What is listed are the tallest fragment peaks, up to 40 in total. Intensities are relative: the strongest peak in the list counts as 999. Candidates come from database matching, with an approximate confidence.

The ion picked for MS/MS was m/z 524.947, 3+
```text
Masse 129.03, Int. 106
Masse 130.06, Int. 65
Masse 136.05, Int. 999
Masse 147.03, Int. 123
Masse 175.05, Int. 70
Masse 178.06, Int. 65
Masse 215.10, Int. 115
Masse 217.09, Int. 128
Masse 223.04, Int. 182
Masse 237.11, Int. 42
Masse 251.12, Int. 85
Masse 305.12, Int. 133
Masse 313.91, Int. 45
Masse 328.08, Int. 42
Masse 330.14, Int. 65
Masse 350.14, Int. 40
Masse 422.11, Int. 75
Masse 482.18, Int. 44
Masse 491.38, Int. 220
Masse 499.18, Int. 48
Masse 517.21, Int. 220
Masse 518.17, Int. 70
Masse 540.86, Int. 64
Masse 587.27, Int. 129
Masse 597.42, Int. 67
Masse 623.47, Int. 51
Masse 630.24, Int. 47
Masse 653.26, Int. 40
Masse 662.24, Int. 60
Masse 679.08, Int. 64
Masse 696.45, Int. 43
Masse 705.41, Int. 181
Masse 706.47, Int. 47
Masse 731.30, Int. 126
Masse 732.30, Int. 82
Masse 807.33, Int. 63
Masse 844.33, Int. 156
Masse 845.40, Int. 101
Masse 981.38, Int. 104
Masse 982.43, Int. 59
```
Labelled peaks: 147.03: y1 +K | 305.12: y3 +GT | 517.21: y5 +PD | 630.24: y6 +L | 731.30: y7 +T | 844.33: y8 +L | 981.38: y9 +H | 491.38: y9²⁺ | 540.86: y10²⁺ +V | 597.42: y11²⁺ +I | 705.41: y13²⁺ +SE | 251.12: b2 +YS | 129.03: y1-H2O | 499.18: y5-H2O | 482.18: y9-H2O²⁺ | 696.45: y13-H2O²⁺ | 223.04: a2 | 136.05: Imm-Y | 518.17: y5 isotope | 845.40: y8 isotope | 982.43: y9 isotope
Ranked matches:
1. YSEIVHLTLPDGTK, secure
Calculated mass: 1571.8195 Da; Explained intensity: 71%; Precursor neutral mass: 1571.819 Da; Order not fixed by the main ion series: P10-D11, G12-T13

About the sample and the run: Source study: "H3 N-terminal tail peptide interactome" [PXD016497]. Source organism: Xenopus laevis. Proteolysis was carried out with trypsin. Tandem mass spectra were obtained on Orbitrap Fusion by means of HCD fragmentation. Low-resolution MS/MS; allow 0.5 m/z on fragment masses.